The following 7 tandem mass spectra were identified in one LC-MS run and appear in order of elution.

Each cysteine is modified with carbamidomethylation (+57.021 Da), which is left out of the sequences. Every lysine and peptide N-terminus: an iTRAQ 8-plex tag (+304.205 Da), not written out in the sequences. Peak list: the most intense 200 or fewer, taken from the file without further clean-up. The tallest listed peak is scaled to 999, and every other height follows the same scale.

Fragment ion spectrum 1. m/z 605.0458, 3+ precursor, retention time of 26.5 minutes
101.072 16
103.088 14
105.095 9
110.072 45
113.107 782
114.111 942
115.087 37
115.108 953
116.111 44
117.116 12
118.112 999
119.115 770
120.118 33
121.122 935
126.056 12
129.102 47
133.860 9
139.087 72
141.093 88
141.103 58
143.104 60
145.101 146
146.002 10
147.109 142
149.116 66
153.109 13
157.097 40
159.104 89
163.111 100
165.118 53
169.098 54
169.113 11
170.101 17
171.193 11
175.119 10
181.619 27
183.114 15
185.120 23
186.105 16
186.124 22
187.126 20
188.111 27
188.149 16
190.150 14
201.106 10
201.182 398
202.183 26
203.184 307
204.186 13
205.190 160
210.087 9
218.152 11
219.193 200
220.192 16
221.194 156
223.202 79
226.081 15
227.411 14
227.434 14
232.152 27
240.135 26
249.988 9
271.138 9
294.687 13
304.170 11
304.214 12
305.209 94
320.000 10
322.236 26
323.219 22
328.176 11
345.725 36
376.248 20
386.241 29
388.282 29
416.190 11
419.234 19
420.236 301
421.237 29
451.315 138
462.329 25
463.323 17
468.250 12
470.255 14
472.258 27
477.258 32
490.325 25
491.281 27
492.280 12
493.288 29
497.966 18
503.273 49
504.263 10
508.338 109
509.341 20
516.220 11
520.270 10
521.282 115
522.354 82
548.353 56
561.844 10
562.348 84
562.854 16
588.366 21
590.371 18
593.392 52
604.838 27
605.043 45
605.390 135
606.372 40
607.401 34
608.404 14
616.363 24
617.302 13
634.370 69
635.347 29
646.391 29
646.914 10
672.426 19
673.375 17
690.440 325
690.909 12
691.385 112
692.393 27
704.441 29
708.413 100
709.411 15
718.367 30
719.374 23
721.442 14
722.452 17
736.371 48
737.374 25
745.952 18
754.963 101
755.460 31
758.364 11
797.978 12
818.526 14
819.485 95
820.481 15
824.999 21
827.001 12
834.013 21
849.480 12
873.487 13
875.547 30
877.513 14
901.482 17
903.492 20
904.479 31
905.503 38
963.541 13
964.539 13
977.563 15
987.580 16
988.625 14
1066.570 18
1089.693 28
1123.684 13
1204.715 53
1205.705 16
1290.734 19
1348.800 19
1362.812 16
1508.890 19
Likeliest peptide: DTLGKPAAK, 0.99
Molecular formula: C60[13C]21H141N20[15N]3O22
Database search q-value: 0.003
Labelled peaks: 451.315 = y1 | 522.354 = y2 | 593.392 = y3 | 690.440 = y4 | 345.725 = y4^2 | 646.914 = y7^2 | 420.236 = b1 | 521.282 = b2 | 634.370 = b3 | 691.385 = b4 | 1123.684 = b5 | 562.348 = b5^2 | 646.391 = b7^2 | 1362.812 = b8 | 672.426 = y4-H2O | 503.273 = b2-H2O | 616.363 = b3-H2O | 673.375 = b4-H2O | 493.288 = a2 | 605.043 = precursor^3 | 240.135 = int. PAA | 305.209 = intact tag | 113.107 = reporter | 114.111 = reporter | 115.108 = reporter | 116.111 = reporter | 117.116 = reporter | 118.112 = reporter | 119.115 = reporter | 120.118 = reporter | 121.122 = reporter | 421.237 = b1 13C | 562.854 = b5^2 13C | 692.393 = b4 13C

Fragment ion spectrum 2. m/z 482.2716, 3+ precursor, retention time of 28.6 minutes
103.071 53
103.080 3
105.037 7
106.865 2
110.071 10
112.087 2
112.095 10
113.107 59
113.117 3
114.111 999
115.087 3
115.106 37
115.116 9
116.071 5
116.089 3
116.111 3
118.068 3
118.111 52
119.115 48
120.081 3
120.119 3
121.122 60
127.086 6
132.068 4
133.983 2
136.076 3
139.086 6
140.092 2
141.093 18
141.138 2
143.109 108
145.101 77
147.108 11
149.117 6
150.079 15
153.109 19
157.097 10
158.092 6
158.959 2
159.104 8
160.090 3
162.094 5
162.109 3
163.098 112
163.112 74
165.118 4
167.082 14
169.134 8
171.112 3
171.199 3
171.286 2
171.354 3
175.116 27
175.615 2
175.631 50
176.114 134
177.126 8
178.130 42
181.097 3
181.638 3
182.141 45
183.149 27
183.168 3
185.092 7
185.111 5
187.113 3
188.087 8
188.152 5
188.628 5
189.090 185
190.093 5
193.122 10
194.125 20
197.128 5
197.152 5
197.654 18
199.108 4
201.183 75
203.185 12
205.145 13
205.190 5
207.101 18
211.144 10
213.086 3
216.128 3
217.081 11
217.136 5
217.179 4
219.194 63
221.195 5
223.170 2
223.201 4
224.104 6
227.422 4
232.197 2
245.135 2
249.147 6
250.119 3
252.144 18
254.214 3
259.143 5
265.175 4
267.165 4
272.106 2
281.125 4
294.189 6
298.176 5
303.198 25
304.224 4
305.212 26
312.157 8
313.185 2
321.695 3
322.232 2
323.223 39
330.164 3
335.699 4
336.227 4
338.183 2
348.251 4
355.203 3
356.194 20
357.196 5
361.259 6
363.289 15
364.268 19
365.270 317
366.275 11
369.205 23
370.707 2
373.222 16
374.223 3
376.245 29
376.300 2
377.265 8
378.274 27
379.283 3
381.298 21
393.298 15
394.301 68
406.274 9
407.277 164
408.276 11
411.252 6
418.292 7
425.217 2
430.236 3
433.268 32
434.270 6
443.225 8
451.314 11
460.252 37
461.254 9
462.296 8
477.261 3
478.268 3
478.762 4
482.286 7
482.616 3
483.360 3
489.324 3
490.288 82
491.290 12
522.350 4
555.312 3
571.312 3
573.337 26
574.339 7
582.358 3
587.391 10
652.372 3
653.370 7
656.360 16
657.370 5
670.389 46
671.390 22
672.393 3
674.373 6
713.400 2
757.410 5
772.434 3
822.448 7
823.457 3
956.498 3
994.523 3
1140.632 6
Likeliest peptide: AGGPSTPLSPTR, 0.90
Molecular formula: C55[13C]7H105N18[15N]O20
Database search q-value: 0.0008
Labelled peaks: 175.116 = y1 | 373.222 = y3 | 187.113 = y3^2 | 460.252 = y4 | 573.337 = y5 | 670.389 = y6 | 335.699 = y6^2 | 338.183 = y10^3 | 376.245 = b1 | 433.268 = b2 | 490.288 = b3 | 674.373 = b5 | 158.092 = y1-NH3 | 259.143 = y2-NH3 | 355.203 = y3-H2O | 356.194 = y3-NH3 | 443.225 = y4-NH3 | 555.312 = y5-H2O | 652.372 = y6-H2O | 653.370 = y6-NH3 | 994.523 = y10-H2O | 656.360 = b5-H2O | 757.410 = b6-H2O | 348.251 = a1 | 462.296 = a3 | 112.087 = imm(R-NH3) | 305.212 = intact tag | 113.107 = reporter | 113.117 = reporter | 114.111 = reporter | 115.106 = reporter | 115.116 = reporter | 116.111 = reporter | 118.111 = reporter | 119.115 = reporter | 120.119 = reporter | 121.122 = reporter | 357.196 = y3-NH3 13C | 374.223 = y3 13C | 434.270 = b2 13C | 461.254 = y4 13C | 491.290 = b3 13C | 574.339 = y5 13C | 657.370 = b5-H2O 13C | 671.390 = y6 13C | 672.393 = y6 13C2

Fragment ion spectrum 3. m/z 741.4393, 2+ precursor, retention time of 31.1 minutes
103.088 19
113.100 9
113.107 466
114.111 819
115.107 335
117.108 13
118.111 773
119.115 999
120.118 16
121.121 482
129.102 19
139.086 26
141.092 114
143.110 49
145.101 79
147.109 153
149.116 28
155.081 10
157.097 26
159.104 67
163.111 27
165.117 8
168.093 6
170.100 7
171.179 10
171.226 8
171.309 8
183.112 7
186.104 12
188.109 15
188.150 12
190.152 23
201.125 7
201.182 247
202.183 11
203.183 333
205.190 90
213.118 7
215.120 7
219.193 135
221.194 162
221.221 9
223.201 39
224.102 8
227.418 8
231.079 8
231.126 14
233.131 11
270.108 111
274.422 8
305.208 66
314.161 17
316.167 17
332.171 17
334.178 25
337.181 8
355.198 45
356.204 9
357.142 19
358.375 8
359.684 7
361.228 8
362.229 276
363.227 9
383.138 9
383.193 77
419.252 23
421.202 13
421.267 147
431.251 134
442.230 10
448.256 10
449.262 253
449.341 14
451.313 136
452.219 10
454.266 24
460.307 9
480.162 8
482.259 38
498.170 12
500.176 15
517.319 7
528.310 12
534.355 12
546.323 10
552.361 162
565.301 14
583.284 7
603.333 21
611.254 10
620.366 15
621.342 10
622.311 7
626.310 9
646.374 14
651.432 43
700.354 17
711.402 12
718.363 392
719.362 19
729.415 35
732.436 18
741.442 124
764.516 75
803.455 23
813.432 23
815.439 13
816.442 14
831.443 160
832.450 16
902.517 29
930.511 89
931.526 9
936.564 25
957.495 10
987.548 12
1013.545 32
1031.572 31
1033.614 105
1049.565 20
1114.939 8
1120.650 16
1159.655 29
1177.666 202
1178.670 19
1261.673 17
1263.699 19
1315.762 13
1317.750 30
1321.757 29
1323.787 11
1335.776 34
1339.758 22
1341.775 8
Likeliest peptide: GSPGDLVTK, 0.99
Molecular formula: C51[13C]14H112N16[15N]2O20
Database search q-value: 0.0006
Labelled peaks: 451.313 = y1 | 552.361 = y2 | 651.432 = y3 | 764.516 = y4 | 936.564 = y6 | 1033.614 = y7 | 517.319 = y7^2 | 1120.650 = y8 | 362.229 = b1 | 449.262 = b2 | 546.323 = b3 | 603.333 = b4 | 718.363 = b5 | 831.443 = b6 | 930.511 = b7 | 1031.572 = b8 | 534.355 = y2-H2O | 431.251 = b2-H2O | 528.310 = b3-H2O | 700.354 = b5-H2O | 813.432 = b6-H2O | 1013.545 = b8-H2O | 421.267 = a2 | 803.455 = a6 | 902.517 = a7 | 732.436 = precursor-H2O^2 | 741.442 = precursor^2 | 155.081 = int. PG | 270.108 = int. PGD | 383.193 = int. PGDL | 482.259 = int. PGDLV | 305.208 = intact tag | 113.107 = reporter | 114.111 = reporter | 115.107 = reporter | 117.108 = reporter | 118.111 = reporter | 119.115 = reporter | 120.118 = reporter | 121.121 = reporter | 719.362 = b5 13C | 832.450 = b6 13C

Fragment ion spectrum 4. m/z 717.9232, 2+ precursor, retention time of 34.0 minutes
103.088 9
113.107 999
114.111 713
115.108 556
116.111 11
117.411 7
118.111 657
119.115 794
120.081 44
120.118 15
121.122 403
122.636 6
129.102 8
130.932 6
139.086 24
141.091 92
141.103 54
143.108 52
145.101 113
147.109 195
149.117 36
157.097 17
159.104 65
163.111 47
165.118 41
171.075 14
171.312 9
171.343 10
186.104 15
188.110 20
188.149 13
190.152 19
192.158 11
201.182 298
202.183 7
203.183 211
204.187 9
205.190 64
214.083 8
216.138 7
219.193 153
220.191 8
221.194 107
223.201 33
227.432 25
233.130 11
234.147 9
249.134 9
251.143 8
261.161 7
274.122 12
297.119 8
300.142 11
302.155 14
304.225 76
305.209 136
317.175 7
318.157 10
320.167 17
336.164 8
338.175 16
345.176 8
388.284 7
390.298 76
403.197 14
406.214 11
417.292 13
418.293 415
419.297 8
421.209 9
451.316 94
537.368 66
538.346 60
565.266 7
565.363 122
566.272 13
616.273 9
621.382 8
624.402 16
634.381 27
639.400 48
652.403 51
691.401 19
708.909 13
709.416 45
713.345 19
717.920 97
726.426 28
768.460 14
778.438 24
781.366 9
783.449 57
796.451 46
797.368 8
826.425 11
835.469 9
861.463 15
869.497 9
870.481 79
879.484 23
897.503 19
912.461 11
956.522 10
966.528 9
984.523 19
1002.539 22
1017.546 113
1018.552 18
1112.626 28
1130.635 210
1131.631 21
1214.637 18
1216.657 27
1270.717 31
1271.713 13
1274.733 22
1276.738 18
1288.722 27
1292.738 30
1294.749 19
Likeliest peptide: LFSGSTSK, 0.99
Molecular formula: C50[13C]14H107N15[15N]2O19
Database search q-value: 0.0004
Labelled peaks: 451.316 = y1 | 538.346 = y2 | 639.400 = y3 | 726.426 = y4 | 783.449 = y5 | 870.481 = y6 | 1017.546 = y7 | 418.293 = b1 | 565.363 = b2 | 652.403 = b3 | 709.416 = b4 | 796.451 = b5 | 897.503 = b6 | 984.523 = b7 | 621.382 = y3-H2O | 634.381 = b3-H2O | 691.401 = b4-H2O | 778.438 = b5-H2O | 879.484 = b6-H2O | 966.528 = b7-H2O | 390.298 = a1 | 537.368 = a2 | 624.402 = a3 | 869.497 = a6 | 708.909 = precursor-H2O^2 | 717.920 = precursor^2 | 305.209 = intact tag | 113.107 = reporter | 114.111 = reporter | 115.108 = reporter | 116.111 = reporter | 118.111 = reporter | 119.115 = reporter | 120.118 = reporter | 121.122 = reporter | 419.297 = b1 13C | 1018.552 = y7 13C

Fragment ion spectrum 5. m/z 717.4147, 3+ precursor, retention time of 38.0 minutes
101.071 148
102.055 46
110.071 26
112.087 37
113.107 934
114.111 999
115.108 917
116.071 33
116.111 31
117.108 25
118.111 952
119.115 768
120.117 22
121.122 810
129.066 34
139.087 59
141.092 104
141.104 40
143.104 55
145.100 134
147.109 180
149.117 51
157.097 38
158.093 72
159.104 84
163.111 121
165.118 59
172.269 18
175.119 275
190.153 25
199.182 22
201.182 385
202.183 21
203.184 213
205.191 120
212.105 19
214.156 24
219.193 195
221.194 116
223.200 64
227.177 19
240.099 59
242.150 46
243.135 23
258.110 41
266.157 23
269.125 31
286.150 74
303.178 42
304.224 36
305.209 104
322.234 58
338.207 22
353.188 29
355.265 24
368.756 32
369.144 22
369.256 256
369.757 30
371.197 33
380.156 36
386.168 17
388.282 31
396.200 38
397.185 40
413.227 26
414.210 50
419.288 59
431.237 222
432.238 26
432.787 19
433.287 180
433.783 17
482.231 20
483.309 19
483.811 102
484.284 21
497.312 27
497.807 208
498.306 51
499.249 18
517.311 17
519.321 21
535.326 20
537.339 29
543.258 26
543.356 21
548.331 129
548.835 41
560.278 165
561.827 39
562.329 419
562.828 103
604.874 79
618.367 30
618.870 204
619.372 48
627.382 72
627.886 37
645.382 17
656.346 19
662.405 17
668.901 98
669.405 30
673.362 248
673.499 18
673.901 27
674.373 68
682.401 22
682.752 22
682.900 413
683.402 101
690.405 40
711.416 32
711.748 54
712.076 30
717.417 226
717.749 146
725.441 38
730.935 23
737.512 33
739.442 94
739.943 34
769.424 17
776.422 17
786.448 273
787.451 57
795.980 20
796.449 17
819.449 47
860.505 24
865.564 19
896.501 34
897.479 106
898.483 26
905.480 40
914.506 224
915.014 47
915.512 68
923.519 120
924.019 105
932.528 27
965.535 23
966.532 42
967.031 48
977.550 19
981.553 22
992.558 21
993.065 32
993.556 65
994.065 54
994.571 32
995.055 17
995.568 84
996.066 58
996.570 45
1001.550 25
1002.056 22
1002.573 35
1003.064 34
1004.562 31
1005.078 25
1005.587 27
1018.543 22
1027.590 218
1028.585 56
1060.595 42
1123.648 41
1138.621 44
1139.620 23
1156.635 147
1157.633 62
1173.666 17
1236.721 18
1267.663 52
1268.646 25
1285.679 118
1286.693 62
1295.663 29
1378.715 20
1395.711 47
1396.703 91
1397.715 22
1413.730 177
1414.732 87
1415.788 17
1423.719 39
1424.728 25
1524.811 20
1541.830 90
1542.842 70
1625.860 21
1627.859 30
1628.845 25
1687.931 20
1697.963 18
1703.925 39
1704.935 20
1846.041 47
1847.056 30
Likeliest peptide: KQEELQLLEQQR, 0.99
Molecular formula: C79[13C]14H160N26[15N]2O29
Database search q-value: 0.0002
Labelled peaks: 175.119 = y1 | 303.178 = y2 | 431.237 = y3 | 560.278 = y4 | 673.362 = y5 | 786.448 = y6 | 914.506 = y7 | 1027.590 = y8 | 1156.635 = y9 | 1285.679 = y10 | 1413.730 = y11 | 737.512 = b1 | 369.256 = b1^2 | 865.564 = b2 | 433.287 = b2^2 | 497.807 = b3^2 | 1123.648 = b4 | 562.329 = b4^2 | 1236.721 = b5 | 618.870 = b5^2 | 682.900 = b6^2 | 739.442 = b7^2 | 795.980 = b8^2 | 860.505 = b9^2 | 158.093 = y1-NH3 | 286.150 = y2-NH3 | 413.227 = y3-H2O | 414.210 = y3-NH3 | 543.258 = y4-NH3 | 656.346 = y5-NH3 | 769.424 = y6-NH3 | 896.501 = y7-H2O | 897.479 = y7-NH3 | 1138.621 = y9-H2O | 1267.663 = y10-H2O | 1268.646 = y10-NH3 | 1395.711 = y11-H2O | 1396.703 = y11-NH3 | 673.901 = b6-H2O^2 | 730.935 = b7-NH3^2 | 711.416 = precursor-H2O^3 | 711.748 = precursor-NH3^3 | 717.417 = precursor^3 | 199.182 = int. LL-CO | 214.156 = int. LQ-CO | 227.177 = int. LL | 240.099 = int. QE-H2O | 242.150 = int. LQ | 243.135 = int. EL | 258.110 = int. QE | 386.168 = int. EQQ | 499.249 = int. LEQQ | 101.071 = imm(Q) | 102.055 = imm(E) | 112.087 = imm(R-NH3) | 113.107 = reporter | 114.111 = reporter | 115.108 = reporter | 116.111 = reporter | 117.108 = reporter | 118.111 = reporter | 119.115 = reporter | 120.117 = reporter | 121.122 = reporter | 369.757 = b1^2 13C | 432.238 = y3 13C | 498.306 = b3^2 13C | 562.828 = b4^2 13C | 619.372 = b5^2 13C | 683.402 = b6^2 13C | 712.076 = precursor-NH3^3 13C | 717.749 = precursor^3 13C | 739.943 = b7^2 13C | 787.451 = y6 13C | 898.483 = y7-NH3 13C | 915.512 = y7 13C | 1028.585 = y8 13C | 1139.620 = y9-H2O 13C | 1157.633 = y9 13C | 1286.693 = y10 13C | 1397.715 = y11-NH3 13C | 1414.732 = y11 13C

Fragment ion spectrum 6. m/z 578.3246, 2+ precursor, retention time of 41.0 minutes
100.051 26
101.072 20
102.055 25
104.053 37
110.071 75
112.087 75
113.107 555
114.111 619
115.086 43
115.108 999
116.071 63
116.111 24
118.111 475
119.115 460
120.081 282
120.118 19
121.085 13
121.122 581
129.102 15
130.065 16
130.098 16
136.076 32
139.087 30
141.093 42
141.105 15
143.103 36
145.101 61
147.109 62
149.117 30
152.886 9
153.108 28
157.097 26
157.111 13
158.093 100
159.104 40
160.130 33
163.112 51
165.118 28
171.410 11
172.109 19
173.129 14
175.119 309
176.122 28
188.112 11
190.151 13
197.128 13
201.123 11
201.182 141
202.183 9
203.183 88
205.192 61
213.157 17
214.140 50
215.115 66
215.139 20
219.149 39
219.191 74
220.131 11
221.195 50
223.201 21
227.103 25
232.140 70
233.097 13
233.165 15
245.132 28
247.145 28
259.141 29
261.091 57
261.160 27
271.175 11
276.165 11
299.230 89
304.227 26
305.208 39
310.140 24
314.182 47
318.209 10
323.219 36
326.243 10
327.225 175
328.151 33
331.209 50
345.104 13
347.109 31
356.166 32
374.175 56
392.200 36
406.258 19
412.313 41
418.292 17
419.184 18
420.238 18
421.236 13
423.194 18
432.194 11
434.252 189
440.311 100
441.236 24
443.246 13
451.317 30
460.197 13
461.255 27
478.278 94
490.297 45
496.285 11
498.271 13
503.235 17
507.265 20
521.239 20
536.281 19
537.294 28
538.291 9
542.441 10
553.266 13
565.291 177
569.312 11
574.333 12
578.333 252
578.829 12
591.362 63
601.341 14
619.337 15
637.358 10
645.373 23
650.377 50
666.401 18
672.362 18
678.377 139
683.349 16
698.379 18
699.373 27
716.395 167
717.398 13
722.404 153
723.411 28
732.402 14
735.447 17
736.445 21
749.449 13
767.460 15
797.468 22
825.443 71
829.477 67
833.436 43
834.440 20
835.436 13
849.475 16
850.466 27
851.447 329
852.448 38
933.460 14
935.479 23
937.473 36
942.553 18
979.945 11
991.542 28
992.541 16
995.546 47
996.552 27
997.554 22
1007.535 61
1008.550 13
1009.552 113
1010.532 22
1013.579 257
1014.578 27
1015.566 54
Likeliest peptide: EMIFVGR, 0.99
Molecular formula: C45[13C]7H86N13[15N]O13S
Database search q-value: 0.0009
Labelled peaks: 175.119 = y1 | 232.140 = y2 | 331.209 = y3 | 478.278 = y4 | 591.362 = y5 | 722.404 = y6 | 434.252 = b1 | 565.291 = b2 | 678.377 = b3 | 825.443 = b4 | 158.093 = y1-NH3 | 215.115 = y2-NH3 | 314.182 = y3-NH3 | 461.255 = y4-NH3 | 574.333 = y5-NH3 | 406.258 = a1 | 537.294 = a2 | 650.377 = a3 | 569.312 = precursor-H2O^2 | 392.200 = int. MIF | 102.055 = imm(E) | 104.053 = imm(M) | 112.087 = imm(R-NH3) | 113.107 = reporter | 114.111 = reporter | 115.108 = reporter | 116.111 = reporter | 118.111 = reporter | 119.115 = reporter | 120.118 = reporter | 121.122 = reporter | 176.122 = y1 13C | 723.411 = y6 13C

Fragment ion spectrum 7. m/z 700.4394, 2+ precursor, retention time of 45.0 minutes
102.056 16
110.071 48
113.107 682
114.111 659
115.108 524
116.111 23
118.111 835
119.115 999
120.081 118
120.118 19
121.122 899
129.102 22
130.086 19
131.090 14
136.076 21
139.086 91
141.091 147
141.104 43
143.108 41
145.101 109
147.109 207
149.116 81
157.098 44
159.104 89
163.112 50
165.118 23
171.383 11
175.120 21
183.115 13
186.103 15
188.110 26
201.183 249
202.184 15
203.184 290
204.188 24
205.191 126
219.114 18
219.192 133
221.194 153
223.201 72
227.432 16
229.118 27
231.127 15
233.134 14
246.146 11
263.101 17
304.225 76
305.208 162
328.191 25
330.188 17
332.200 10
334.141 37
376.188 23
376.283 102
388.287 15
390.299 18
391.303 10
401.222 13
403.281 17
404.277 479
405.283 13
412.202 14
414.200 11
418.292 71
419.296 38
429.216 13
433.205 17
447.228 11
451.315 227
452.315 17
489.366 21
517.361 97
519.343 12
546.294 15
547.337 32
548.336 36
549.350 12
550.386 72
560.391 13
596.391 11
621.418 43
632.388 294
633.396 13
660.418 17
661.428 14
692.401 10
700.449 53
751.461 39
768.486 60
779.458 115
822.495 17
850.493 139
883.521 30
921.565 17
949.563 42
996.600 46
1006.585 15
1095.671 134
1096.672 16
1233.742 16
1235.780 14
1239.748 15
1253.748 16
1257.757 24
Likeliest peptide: VIDFAVK, 0.99
Molecular formula: C52[13C]14H110N14[15N]2O16
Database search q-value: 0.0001
Labelled peaks: 451.315 = y1 | 550.386 = y2 | 621.418 = y3 | 768.486 = y4 | 883.521 = y5 | 996.600 = y6 | 404.277 = b1 | 517.361 = b2 | 632.388 = b3 | 779.458 = b4 | 850.493 = b5 | 949.563 = b6 | 751.461 = y4-NH3 | 376.283 = a1 | 489.366 = a2 | 822.495 = a5 | 921.565 = a6 | 334.141 = int. DFA | 376.188 = int. IDF | 433.205 = int. DFAV | 305.208 = intact tag | 113.107 = reporter | 114.111 = reporter | 115.108 = reporter | 116.111 = reporter | 118.111 = reporter | 119.115 = reporter | 120.118 = reporter | 121.122 = reporter | 405.283 = b1 13C | 452.315 = y1 13C | 633.396 = b3 13C

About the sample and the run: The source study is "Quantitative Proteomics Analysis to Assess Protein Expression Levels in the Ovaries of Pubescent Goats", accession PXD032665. Source species: Capra hircus. Proteolytic enzyme: trypsin. The data come from Q Exactive HF.